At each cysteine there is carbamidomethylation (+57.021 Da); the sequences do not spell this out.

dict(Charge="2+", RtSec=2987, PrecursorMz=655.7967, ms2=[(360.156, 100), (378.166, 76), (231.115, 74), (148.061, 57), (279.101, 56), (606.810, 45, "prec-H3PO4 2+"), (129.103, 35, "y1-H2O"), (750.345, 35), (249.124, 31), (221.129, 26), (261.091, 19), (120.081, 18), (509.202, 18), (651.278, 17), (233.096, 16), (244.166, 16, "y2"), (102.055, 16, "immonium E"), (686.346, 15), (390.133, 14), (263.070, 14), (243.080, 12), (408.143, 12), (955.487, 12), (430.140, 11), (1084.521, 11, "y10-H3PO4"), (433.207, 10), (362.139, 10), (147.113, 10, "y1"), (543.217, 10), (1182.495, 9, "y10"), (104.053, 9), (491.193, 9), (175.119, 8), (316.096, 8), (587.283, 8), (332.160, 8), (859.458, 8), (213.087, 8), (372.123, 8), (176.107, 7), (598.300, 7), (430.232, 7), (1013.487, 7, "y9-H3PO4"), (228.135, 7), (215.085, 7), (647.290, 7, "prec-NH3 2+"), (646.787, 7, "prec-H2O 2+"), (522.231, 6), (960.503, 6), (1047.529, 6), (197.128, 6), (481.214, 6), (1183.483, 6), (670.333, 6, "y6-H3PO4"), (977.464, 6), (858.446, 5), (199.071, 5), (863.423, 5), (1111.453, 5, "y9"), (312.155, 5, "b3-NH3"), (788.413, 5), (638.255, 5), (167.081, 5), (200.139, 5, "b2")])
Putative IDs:
1. KAEDVLEDS[+79.9663]PK, probability 50%
2. another sequence or form, probability 50%

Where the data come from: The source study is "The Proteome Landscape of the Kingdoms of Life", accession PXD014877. Sample conditions: organism: Gallus gallus; fraction: high-pH fraction 7. Cleaved with trypsin. MS instrument: Q Exactive | fragmentation: HCD.